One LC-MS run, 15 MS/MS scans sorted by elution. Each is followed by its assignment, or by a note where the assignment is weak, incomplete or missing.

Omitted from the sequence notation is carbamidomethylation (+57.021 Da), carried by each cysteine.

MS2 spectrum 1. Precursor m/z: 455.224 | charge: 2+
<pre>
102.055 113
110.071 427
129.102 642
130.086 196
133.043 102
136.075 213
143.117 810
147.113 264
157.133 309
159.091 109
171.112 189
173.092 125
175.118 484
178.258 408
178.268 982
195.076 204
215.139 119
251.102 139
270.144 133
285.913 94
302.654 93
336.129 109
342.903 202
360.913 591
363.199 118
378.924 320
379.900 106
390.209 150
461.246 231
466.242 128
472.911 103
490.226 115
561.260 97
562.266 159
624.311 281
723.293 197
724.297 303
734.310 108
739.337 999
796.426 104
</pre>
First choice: AVDYATNR
ID confidence: secure
Neutral mass: 908.433 Da
Interpreted peaks: {"136.075": "Y immonium", "143.117": "a2", "171.112": "b2", "175.118": "y1", "390.209": "y3", "461.246": "y4", "624.311": "y5", "739.337": "y6"}

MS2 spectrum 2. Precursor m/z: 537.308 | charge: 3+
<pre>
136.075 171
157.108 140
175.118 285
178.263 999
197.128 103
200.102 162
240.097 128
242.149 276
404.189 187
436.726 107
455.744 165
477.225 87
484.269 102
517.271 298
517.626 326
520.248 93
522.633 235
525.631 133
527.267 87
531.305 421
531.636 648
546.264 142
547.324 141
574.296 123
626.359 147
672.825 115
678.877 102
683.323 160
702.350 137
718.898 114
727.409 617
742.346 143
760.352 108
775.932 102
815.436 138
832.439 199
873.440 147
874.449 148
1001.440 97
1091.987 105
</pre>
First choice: RPTLSAPLTRPTSGR
ID confidence: probable
Neutral mass: 1608.902 Da
Interpreted peaks: {"157.108": "y1-H2O", "175.118": "y1", "484.269": "y9-NH3++", "517.271": "y5", "531.305": "precursor-H2O+++", "531.636": "precursor-NH3+++", "547.324": "b10++", "626.359": "b6", "678.877": "y13++", "718.898": "y14-NH3++", "727.409": "y14++"}
Likely co-fragmented peptide: EQLQGLNDR (2+, m/z 536.77): y3 404.189, y5 574.296, y6 702.350, y7 815.436

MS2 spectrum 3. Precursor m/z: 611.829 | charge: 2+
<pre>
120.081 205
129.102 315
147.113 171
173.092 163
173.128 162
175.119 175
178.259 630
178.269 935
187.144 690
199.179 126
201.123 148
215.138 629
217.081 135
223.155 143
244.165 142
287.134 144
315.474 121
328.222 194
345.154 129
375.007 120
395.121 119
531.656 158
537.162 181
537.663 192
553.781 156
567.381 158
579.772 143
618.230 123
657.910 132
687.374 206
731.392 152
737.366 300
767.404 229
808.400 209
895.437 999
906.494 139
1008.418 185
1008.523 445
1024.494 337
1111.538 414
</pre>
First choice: TLISASSDTTVK
ID confidence: probable
Neutral mass: 1221.643 Da
Interpreted peaks: {"129.102": "y1-H2O", "147.113": "y1", "187.144": "a2", "215.138": "b2", "328.222": "b3", "737.366": "y7", "808.400": "y8", "895.437": "y9", "1008.523": "y10"}

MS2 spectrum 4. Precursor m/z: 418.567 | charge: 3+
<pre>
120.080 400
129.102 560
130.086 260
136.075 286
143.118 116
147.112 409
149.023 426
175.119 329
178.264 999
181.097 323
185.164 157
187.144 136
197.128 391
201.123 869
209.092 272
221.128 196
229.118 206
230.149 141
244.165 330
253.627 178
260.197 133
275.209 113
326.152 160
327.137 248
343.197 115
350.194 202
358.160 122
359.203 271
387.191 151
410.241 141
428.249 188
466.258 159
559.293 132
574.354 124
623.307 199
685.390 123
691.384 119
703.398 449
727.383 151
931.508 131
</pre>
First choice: not identified
Neutral mass: 1252.679 Da

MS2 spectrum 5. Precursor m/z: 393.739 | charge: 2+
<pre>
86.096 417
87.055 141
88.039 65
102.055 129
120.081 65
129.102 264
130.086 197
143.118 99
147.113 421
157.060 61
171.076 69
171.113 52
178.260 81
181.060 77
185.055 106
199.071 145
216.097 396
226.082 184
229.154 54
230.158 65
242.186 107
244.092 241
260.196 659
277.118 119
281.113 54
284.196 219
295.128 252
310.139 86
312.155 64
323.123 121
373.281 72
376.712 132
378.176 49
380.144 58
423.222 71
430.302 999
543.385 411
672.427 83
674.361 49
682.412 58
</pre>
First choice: NEIGILK
ID confidence: secure
Neutral mass: 785.463 Da
Interpreted peaks: {"86.096": "L/I immonium", "87.055": "a1", "102.055": "E immonium", "129.102": "y1-H2O", "130.086": "y1-NH3", "143.118": "internal IG-CO", "147.113": "y1", "171.113": "internal IG", "216.097": "a2", "226.082": "b2-H2O", "242.186": "y2-H2O", "244.092": "b2", "260.196": "y2", "284.196": "internal IGI", "373.281": "y3", "430.302": "y4", "543.385": "y5", "672.427": "y6"}

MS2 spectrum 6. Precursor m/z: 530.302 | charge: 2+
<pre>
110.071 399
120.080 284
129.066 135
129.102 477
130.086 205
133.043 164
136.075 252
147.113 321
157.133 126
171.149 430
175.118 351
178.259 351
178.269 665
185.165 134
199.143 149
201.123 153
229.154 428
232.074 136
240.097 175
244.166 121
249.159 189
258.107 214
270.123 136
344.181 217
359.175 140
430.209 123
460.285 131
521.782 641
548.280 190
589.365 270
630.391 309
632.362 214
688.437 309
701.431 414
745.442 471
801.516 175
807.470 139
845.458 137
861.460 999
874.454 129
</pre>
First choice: VVCAVATALR
ID confidence: secure
Neutral mass: 1058.589 Da
Interpreted peaks: {"133.043": "C(cam) immonium", "171.149": "a2", "175.118": "y1", "199.143": "b2", "359.175": "b3", "430.209": "b4", "460.285": "y4", "521.782": "precursor-NH3++", "630.391": "y6", "701.431": "y7", "861.460": "y8"}

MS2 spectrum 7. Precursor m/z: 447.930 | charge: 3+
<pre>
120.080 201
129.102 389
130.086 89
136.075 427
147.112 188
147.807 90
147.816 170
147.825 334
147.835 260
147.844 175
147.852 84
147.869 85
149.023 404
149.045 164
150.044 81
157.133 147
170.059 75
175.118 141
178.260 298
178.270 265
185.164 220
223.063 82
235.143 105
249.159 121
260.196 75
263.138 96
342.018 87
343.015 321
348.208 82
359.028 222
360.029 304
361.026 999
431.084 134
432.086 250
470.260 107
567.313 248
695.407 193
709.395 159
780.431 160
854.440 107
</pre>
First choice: unidentified
Neutral mass: 1340.768 Da

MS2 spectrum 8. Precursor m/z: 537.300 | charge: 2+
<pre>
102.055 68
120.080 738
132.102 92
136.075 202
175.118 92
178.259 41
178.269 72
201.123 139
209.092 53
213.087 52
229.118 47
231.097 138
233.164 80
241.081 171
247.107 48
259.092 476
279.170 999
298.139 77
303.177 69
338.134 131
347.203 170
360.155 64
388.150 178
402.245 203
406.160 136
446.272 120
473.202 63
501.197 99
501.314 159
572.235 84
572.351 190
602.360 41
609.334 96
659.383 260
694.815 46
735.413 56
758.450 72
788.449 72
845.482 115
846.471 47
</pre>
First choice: DLSVGAVSAVR
ID confidence: probable
Neutral mass: 1072.585 Da
Interpreted peaks: {"175.118": "y1", "201.123": "a2", "229.118": "b2", "298.139": "b3-H2O", "602.360": "y6", "659.383": "y7", "758.450": "y8", "845.482": "y9"}

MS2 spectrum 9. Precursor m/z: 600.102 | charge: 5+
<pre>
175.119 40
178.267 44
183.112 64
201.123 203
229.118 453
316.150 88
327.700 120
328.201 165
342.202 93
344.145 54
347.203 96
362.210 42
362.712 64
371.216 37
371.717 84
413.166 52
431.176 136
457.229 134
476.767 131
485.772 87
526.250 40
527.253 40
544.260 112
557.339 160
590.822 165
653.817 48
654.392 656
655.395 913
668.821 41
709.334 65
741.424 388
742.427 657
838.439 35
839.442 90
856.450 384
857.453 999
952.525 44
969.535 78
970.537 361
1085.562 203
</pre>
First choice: ESKPPKPADEEAGIIQTSTEHIFSEQK
ID confidence: uncertain
Neutral mass: 2995.474 Da
Interpreted peaks: {"653.817": "y11++", "668.821": "b13++", "709.334": "y12-NH3++"}
Likely co-fragmented peptide: LDIDSPPITAR (2+, m/z 599.33): y1 175.119, b2 229.118, b3 342.202, y3 347.203, b4 457.229, b5 544.260, y5 557.339, y6 654.392, y7 741.424, y8 856.450, y9 969.535

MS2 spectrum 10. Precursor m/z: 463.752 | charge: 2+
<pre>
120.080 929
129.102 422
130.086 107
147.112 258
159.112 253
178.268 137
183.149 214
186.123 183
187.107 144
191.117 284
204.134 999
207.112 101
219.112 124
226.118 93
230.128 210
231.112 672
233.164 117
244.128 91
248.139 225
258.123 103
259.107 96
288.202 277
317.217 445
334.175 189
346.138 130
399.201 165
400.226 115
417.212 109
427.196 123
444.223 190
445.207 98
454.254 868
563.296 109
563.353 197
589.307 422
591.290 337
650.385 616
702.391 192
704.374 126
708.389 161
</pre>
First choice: not identified
Neutral mass: 925.489 Da

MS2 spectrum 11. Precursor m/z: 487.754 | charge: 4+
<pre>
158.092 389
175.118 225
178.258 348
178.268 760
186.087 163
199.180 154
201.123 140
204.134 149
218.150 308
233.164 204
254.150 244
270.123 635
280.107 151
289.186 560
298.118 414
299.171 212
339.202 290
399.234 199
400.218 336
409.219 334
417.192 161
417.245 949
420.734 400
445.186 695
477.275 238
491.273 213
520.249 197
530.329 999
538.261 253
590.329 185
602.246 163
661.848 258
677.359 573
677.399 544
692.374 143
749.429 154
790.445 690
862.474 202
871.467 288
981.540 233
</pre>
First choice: none found
Neutral mass: 1946.987 Da

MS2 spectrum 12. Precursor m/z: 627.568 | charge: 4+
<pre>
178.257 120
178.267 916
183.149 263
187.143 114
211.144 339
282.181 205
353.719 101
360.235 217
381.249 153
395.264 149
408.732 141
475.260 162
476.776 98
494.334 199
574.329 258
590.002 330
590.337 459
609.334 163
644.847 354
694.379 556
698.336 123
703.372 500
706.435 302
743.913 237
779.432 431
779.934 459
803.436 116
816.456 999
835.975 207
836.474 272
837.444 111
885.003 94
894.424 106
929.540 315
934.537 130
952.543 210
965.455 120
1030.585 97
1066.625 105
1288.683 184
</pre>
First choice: no confident match
Neutral mass: 2506.243 Da

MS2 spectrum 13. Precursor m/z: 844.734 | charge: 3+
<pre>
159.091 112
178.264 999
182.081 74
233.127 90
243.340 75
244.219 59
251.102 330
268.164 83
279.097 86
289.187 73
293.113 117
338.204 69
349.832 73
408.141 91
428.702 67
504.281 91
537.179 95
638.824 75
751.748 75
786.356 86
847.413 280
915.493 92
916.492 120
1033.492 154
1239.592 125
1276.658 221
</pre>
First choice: KILAGDYEFDSPYWDDISQAAK
ID confidence: uncertain
Neutral mass: 2531.180 Da
Interpreted peaks: {"159.091": "W immonium", "289.187": "y3", "408.141": "internal DYE", "504.281": "y5", "847.413": "y8", "1033.492": "y9", "1239.592": "b11"}

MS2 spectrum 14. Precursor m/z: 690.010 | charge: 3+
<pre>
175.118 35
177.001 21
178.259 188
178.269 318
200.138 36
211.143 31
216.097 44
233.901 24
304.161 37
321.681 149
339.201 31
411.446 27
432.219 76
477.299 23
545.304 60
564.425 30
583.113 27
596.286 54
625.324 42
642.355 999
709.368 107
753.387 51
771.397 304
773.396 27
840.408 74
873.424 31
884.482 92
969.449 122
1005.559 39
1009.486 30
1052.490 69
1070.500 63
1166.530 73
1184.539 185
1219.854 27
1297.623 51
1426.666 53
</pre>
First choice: MDIVHLMETNIEPLQER
ID confidence: secure
Neutral mass: 2067.008 Da
Interpreted peaks: {"175.118": "y1", "211.143": "internal PL", "216.097": "internal TN", "304.161": "y2", "321.681": "y5++", "339.201": "internal PLQ", "432.219": "y3", "545.304": "y4", "596.286": "b5", "625.324": "y5-NH3", "642.355": "y5", "709.368": "b6", "753.387": "y6-H2O", "771.397": "y6", "840.408": "b7", "884.482": "y7", "969.449": "b8", "1052.490": "b9-H2O", "1070.500": "b9", "1166.530": "b10-H2O", "1184.539": "b10", "1297.623": "b11", "1426.666": "b12"}

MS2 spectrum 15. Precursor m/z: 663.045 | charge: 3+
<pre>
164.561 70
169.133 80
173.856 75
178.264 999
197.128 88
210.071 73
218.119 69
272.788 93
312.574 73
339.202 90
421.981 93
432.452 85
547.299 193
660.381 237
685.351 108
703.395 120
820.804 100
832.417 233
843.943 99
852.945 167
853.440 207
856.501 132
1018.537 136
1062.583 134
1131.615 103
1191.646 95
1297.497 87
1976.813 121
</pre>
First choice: RYNIIPVLSDILQESVK
ID confidence: probable
Neutral mass: 1986.113 Da
Interpreted peaks: {"547.299": "b4", "660.381": "b5", "703.395": "y6", "856.501": "b7", "1018.537": "y9", "1131.615": "y10"}

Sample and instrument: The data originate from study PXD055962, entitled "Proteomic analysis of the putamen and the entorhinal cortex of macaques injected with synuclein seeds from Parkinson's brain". Sample details: organism: Papio (baboon). Peptides were produced with trypsin as the protease. Fragmentation by HCD; spectra measured on Orbitrap Fusion Lumos.